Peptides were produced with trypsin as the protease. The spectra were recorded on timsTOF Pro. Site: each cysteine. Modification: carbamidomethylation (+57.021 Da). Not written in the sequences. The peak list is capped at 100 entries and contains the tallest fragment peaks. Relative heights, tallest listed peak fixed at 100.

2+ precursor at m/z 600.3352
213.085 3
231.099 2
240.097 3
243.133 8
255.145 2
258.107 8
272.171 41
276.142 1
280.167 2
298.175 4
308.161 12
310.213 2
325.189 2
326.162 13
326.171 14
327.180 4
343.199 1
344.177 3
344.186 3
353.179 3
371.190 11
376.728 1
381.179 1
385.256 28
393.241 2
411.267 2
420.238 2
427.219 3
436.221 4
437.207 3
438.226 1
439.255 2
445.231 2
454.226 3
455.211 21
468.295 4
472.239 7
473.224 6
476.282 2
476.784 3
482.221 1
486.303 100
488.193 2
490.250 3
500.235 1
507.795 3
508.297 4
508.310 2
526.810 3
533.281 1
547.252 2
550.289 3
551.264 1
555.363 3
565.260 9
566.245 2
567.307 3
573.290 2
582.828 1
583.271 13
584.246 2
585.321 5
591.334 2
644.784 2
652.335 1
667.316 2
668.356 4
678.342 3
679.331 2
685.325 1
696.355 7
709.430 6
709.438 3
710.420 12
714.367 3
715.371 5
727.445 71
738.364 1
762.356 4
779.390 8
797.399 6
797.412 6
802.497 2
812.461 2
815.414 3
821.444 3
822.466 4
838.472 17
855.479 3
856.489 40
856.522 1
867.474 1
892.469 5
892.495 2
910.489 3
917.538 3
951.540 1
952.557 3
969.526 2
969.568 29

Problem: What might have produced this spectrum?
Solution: ETIEQITIPR, very high

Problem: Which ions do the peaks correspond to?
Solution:
  272.171 y2
  385.256 y3
  486.303 y4
  727.445 y6
  856.489 y7
  969.568 y8
  231.099 b2
  344.177 b3
  473.224 b4
  714.367 b6
  815.414 b7
  255.145 y2-NH3
  468.295 y4-H2O
  709.438 y6-H2O
  710.420 y6-NH3
  838.472 y7-H2O
  420.238 y7-NH3++
  476.282 y8-H2O++
  526.810 y9-H2O++
  213.085 b2-H2O
  326.171 b3-H2O
  455.211 b4-H2O
  583.271 b5-H2O
  696.355 b6-H2O
  797.399 b7-H2O
  910.489 b8-H2O
  445.231 a4
  591.334 precursor-H2O++
  240.097 EQ-H2O internal
  243.133 IE internal
  258.107 EQ internal
  325.189 QIT-H2O internal
  343.199 QIT internal
  353.179 IEQ-H2O internal
  371.190 IEQ internal
  472.239 TIEQ internal
  476.784 y8-H2O++ isotope

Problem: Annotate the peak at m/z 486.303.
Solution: At m/z 486.303: y4, corresponding to the last 4 residues (TIPR), charge 1+.

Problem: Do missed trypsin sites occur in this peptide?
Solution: No, none.

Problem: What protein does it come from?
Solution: Tat pathway signal sequence domain protein (CCNA_03909, A0A0H3ID02), residues 171 to 180.

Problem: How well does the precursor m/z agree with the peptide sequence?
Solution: Calculation gives m/z 600.3352, hence an error of +0.1 ppm.